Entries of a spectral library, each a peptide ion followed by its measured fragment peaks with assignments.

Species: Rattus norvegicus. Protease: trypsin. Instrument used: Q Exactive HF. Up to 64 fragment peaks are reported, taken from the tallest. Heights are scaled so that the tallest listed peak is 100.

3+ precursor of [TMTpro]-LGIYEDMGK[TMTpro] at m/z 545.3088
m_z:110.071, ab:3
m_z:119.049, ab:3
m_z:120.081, ab:3
m_z:136.076, ab:89, id:immonium Y
m_z:147.044, ab:2
m_z:171.076, ab:7
m_z:175.119, ab:1
m_z:181.061, ab:2
m_z:199.071, ab:2
m_z:217.082, ab:1, id:internal ED-CO
m_z:219.080, ab:7, id:internal DM-CO
m_z:227.066, ab:6, id:internal ED-H2O
m_z:230.170, ab:6
m_z:232.177, ab:2
m_z:233.180, ab:3
m_z:245.077, ab:5, id:internal ED
m_z:247.075, ab:1, id:internal DM
m_z:265.118, ab:7, id:internal YE-CO
m_z:276.086, ab:2
m_z:293.113, ab:11, id:internal YE
m_z:305.214, ab:8, id:intact tag
m_z:323.225, ab:1
m_z:388.288, ab:3
m_z:390.130, ab:2, id:internal YED-H2O
m_z:390.303, ab:4, id:a1
m_z:408.140, ab:12, id:internal YED
m_z:418.298, ab:16, id:b1
m_z:451.320, ab:20, id:y1
m_z:452.281, ab:1
m_z:460.301, ab:1
m_z:474.316, ab:2
m_z:475.320, ab:55, id:b2
m_z:507.339, ab:4
m_z:508.341, ab:100, id:y2
m_z:534.320, ab:1
m_z:560.409, ab:26, id:a3
m_z:581.326, ab:3
m_z:587.399, ab:3
m_z:588.404, ab:99, id:b3
m_z:639.382, ab:19, id:y3
m_z:652.362, ab:2
m_z:723.473, ab:6, id:a4
m_z:736.399, ab:2, id:y4-H2O
m_z:750.466, ab:1
m_z:751.467, ab:37, id:b4
m_z:754.409, ab:17, id:y4
m_z:774.422, ab:1
m_z:779.393, ab:1
m_z:847.426, ab:1
m_z:852.514, ab:2, id:a5
m_z:865.441, ab:4, id:y5-H2O
m_z:880.509, ab:7, id:b5
m_z:883.451, ab:4, id:y5
m_z:893.435, ab:3
m_z:903.464, ab:4
m_z:926.437, ab:1
m_z:977.526, ab:2, id:b6-H2O
m_z:994.533, ab:1
m_z:995.537, ab:38, id:b6
m_z:1016.547, ab:3
Confidence in the match: confident

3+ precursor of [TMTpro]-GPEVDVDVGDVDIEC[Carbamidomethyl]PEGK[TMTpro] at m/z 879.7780
m_z:110.071, ab:3
m_z:120.081, ab:4
m_z:136.076, ab:2
m_z:187.108, ab:7, id:internal VD-CO
m_z:199.108, ab:4, id:internal PE-CO
m_z:201.123, ab:5, id:internal EV-CO
m_z:215.103, ab:14, id:internal VD
m_z:227.103, ab:4, id:internal PE
m_z:229.118, ab:3, id:internal EV
m_z:230.170, ab:7
m_z:233.180, ab:4
m_z:272.124, ab:7, id:internal DVG
m_z:305.215, ab:7, id:intact tag
m_z:323.225, ab:6
m_z:330.130, ab:9, id:internal DVD
m_z:362.236, ab:5, id:b1
m_z:387.151, ab:12, id:internal DVGD
m_z:388.289, ab:4
m_z:429.198, ab:3, id:internal VDVD
m_z:451.320, ab:18, id:y1
m_z:486.220, ab:5
m_z:508.342, ab:28, id:y2
m_z:566.349, ab:5
m_z:588.332, ab:20, id:b3
m_z:601.247, ab:4
m_z:619.374, ab:3, id:y3-H2O
m_z:637.385, ab:23, id:y3
m_z:665.394, ab:4
m_z:687.400, ab:27, id:b4
m_z:733.438, ab:5
m_z:734.438, ab:100, id:y4
m_z:801.425, ab:3
m_z:802.427, ab:60, id:b5
m_z:894.468, ab:32, id:y5
m_z:899.517, ab:9
m_z:901.495, ab:35, id:b6
m_z:998.512, ab:3, id:b7-H2O
m_z:1005.500, ab:5, id:y6-H2O
m_z:1012.601, ab:3
m_z:1016.523, ab:67, id:b7
m_z:1023.511, ab:17, id:y6
m_z:1115.592, ab:24, id:b8
m_z:1129.650, ab:3
m_z:1136.597, ab:4, id:y7
m_z:1172.612, ab:5, id:b9
m_z:1233.618, ab:4, id:y8-H2O
m_z:1251.623, ab:7, id:y8
m_z:1287.641, ab:18, id:b10
m_z:1386.710, ab:5, id:b11
m_z:1391.747, ab:17
m_z:1474.781, ab:5
m_z:1483.724, ab:3, id:b12-H2O
m_z:1492.794, ab:19
m_z:1501.736, ab:14, id:b12
m_z:1595.840, ab:6
m_z:1606.825, ab:5
m_z:1623.835, ab:22
m_z:1708.926, ab:3
m_z:1736.918, ab:12
m_z:1743.862, ab:3, id:b14
m_z:1900.985, ab:5
m_z:2475.291, ab:6
m_z:2478.302, ab:8
m_z:2635.404, ab:16
Confidence in the match: confident

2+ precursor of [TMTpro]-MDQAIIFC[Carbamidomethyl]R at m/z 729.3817
m_z:110.071, ab:2
m_z:112.087, ab:1, id:immonium R-NH3
m_z:120.081, ab:6, id:immonium F
m_z:158.092, ab:2, id:y1-NH3
m_z:165.102, ab:1
m_z:175.119, ab:12, id:y1
m_z:230.170, ab:3
m_z:232.177, ab:1
m_z:233.180, ab:2
m_z:262.151, ab:5
m_z:305.215, ab:3, id:intact tag
m_z:308.106, ab:2
m_z:315.130, ab:2, id:internal DQA
m_z:318.123, ab:6, id:y2-NH3
m_z:323.225, ab:3
m_z:335.150, ab:2, id:y2
m_z:340.174, ab:1
m_z:375.693, ab:2
m_z:404.283, ab:1
m_z:408.260, ab:2, id:a1
m_z:418.299, ab:2
m_z:428.214, ab:1, id:internal DQAI
m_z:436.255, ab:4, id:b1
m_z:451.320, ab:2
m_z:465.192, ab:4, id:y3-NH3
m_z:482.218, ab:4, id:y3
m_z:551.282, ab:9, id:b2
m_z:578.275, ab:1, id:y4-NH3
m_z:595.302, ab:4, id:y4
m_z:618.236, ab:1
m_z:679.341, ab:7, id:b3
m_z:702.427, ab:2
m_z:703.323, ab:1
m_z:708.385, ab:3, id:y5
m_z:711.363, ab:4
m_z:722.383, ab:2, id:a4
m_z:750.378, ab:19, id:b4
m_z:779.424, ab:4, id:y6
m_z:819.416, ab:2
m_z:835.467, ab:2, id:a5
m_z:863.461, ab:15, id:b5
m_z:889.471, ab:2
m_z:890.455, ab:4, id:y7-NH3
m_z:907.482, ab:39, id:y7
m_z:945.556, ab:1
m_z:976.545, ab:6, id:b6
m_z:1005.481, ab:1, id:y8-NH3
m_z:1022.509, ab:8, id:y8
m_z:1044.627, ab:1
m_z:1123.614, ab:2, id:b7
m_z:1153.550, ab:3
m_z:1173.538, ab:2
m_z:1205.610, ab:2
m_z:1209.623, ab:2
m_z:1225.584, ab:5
m_z:1228.594, ab:5
m_z:1279.595, ab:13
m_z:1283.608, ab:17
m_z:1296.619, ab:94
m_z:1300.631, ab:100
m_z:1327.624, ab:15
m_z:1366.747, ab:2
m_z:1457.756, ab:74, id:precursor
m_z:1628.999, ab:2
Confidence in the match: confident

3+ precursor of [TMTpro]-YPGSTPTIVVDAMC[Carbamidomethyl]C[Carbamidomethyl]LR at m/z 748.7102
m_z:110.071, ab:16
m_z:120.081, ab:18
m_z:136.076, ab:12, id:immonium Y
m_z:171.113, ab:14, id:internal TP-CO
m_z:175.119, ab:19, id:y1
m_z:181.097, ab:32, id:internal TP-H2O
m_z:199.108, ab:20, id:internal TP
m_z:230.170, ab:6
m_z:282.146, ab:5
m_z:294.182, ab:12, id:internal PTI-H2O
m_z:305.215, ab:12, id:intact tag
m_z:312.192, ab:7, id:internal PTI
m_z:323.226, ab:7
m_z:356.145, ab:6
m_z:411.261, ab:5, id:internal PTIV
m_z:440.283, ab:14, id:a1
m_z:448.234, ab:7, id:y3
m_z:451.320, ab:23
m_z:468.278, ab:76, id:b1
m_z:508.342, ab:5
m_z:523.252, ab:5
m_z:538.312, ab:7
m_z:552.368, ab:13
m_z:591.239, ab:5, id:y4-NH3
m_z:608.265, ab:22, id:y4
m_z:622.353, ab:18, id:b3
m_z:629.443, ab:6
m_z:646.385, ab:10
m_z:665.453, ab:12
m_z:682.388, ab:8
m_z:691.375, ab:24, id:b4-H2O
m_z:702.380, ab:26
m_z:709.385, ab:32, id:b4
m_z:739.306, ab:26, id:y5
m_z:759.470, ab:8
m_z:766.402, ab:8
m_z:774.412, ab:7
m_z:782.437, ab:11, id:a5
m_z:792.422, ab:44, id:b5-H2O
m_z:809.431, ab:6
m_z:810.343, ab:70, id:y6
m_z:810.433, ab:100, id:b5
m_z:843.470, ab:5
m_z:885.512, ab:5
m_z:903.520, ab:5
m_z:925.369, ab:91, id:y7
m_z:928.476, ab:9
m_z:954.501, ab:14
m_z:972.512, ab:12
m_z:990.523, ab:47, id:b7-H2O
m_z:1008.534, ab:33, id:b7
m_z:1024.438, ab:93, id:y8
m_z:1057.517, ab:18
m_z:1103.606, ab:13, id:b8-H2O
m_z:1121.618, ab:10, id:b8
m_z:1123.507, ab:70, id:y9
m_z:1156.587, ab:5
m_z:1220.690, ab:10, id:b9
m_z:1236.591, ab:17, id:y10
m_z:1334.698, ab:7
m_z:1337.634, ab:9, id:y11
m_z:1339.720, ab:5
m_z:1434.692, ab:10, id:y12
m_z:1495.838, ab:18
Confidence in the match: confident

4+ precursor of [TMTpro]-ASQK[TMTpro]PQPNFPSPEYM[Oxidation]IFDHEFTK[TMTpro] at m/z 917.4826
m_z:110.071, ab:22, id:immonium H
m_z:212.103, ab:11, id:internal PN
m_z:226.119, ab:9, id:internal PQ
m_z:230.170, ab:14
m_z:233.180, ab:7
m_z:305.215, ab:12, id:intact tag
m_z:323.225, ab:12
m_z:376.252, ab:10, id:b1
m_z:388.289, ab:9
m_z:451.320, ab:27, id:y1
m_z:552.368, ab:23, id:y2
m_z:591.342, ab:8, id:b3
m_z:684.400, ab:22
m_z:699.437, ab:45, id:y3
m_z:783.469, ab:26
m_z:828.480, ab:33, id:y4
m_z:863.510, ab:10
m_z:867.520, ab:8
m_z:896.565, ab:21
m_z:965.538, ab:39, id:y5
m_z:995.649, ab:11, id:a4
m_z:1023.645, ab:66, id:b4
m_z:1035.678, ab:8
m_z:1080.565, ab:24, id:y6
m_z:1088.618, ab:8
m_z:1091.631, ab:15
m_z:1107.650, ab:19
m_z:1220.763, ab:18, id:a6
m_z:1227.634, ab:25, id:y7
m_z:1248.757, ab:100, id:b6
m_z:1332.760, ab:19
m_z:1340.719, ab:9, id:y8
m_z:1445.846, ab:15
m_z:1459.853, ab:43, id:b8
m_z:1558.928, ab:7
m_z:1578.926, ab:31, id:a9
m_z:1606.920, ab:80, id:b9
m_z:1650.813, ab:8, id:y10
m_z:1790.997, ab:22, id:b11
m_z:1812.913, ab:21, id:y12-CH4SO
m_z:1876.909, ab:14, id:y12
m_z:1996.998, ab:29, id:y14-CH4SO
m_z:2017.101, ab:16, id:b13
m_z:2060.996, ab:26, id:y14
m_z:2144.067, ab:12, id:y15-CH4SO
m_z:2355.163, ab:25, id:y17-CH4SO
m_z:2419.158, ab:18, id:y17
m_z:2580.274, ab:9, id:y19-CH4SO
m_z:2750.484, ab:18
m_z:2904.483, ab:10, id:b20-CH4SO
m_z:2968.477, ab:7, id:b20
m_z:3282.635, ab:12
m_z:3289.670, ab:10
m_z:3427.763, ab:22
m_z:3442.778, ab:24
m_z:3445.785, ab:52
m_z:3489.774, ab:9
m_z:3492.772, ab:11
m_z:3506.773, ab:21
m_z:3509.781, ab:38
m_z:3585.888, ab:14
m_z:3602.912, ab:70
m_z:3649.886, ab:18
m_z:3666.904, ab:70, id:precursor
Confidence in the match: confident